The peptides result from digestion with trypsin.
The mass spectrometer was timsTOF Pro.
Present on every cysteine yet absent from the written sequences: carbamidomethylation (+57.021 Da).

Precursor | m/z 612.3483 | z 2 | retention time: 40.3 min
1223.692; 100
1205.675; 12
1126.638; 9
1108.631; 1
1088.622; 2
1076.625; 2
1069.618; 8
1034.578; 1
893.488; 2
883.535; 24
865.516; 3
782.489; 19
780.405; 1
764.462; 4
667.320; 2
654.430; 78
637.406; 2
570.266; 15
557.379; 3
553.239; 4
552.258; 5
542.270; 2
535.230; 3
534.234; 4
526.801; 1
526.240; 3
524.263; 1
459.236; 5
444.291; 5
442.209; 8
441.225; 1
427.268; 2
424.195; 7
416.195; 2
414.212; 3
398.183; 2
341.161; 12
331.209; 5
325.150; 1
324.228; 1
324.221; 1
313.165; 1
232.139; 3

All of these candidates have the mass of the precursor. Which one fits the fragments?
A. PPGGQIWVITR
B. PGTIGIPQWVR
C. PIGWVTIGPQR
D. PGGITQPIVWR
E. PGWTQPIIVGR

E, peptide PGWTQPIIVGR.

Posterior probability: 99%
Assignments: p at 1223.692; y6 at 654.430; y8 at 883.535; y7 at 782.489; b5 at 570.266; b3 at 341.161; y10 at 1126.638; y9 at 1069.618; b4 at 442.209; b4-H2O at 424.195; y4 at 444.291; y3 at 331.209; b5-H2O at 552.258; b5-NH3 at 553.239; a4 at 414.212; y5 at 557.379; y2 at 232.139; b8 at 893.488; int(WTQ-H2O) at 398.183; y6-NH3 at 637.406; a5 at 542.270; int(WTQ) at 416.195; b6 at 667.320; y4-NH3 at 427.268; b7 at 780.405; int(PII) at 324.228; y9-NH3^2+ at 526.801; a3 at 313.165; y10-H2O at 1108.631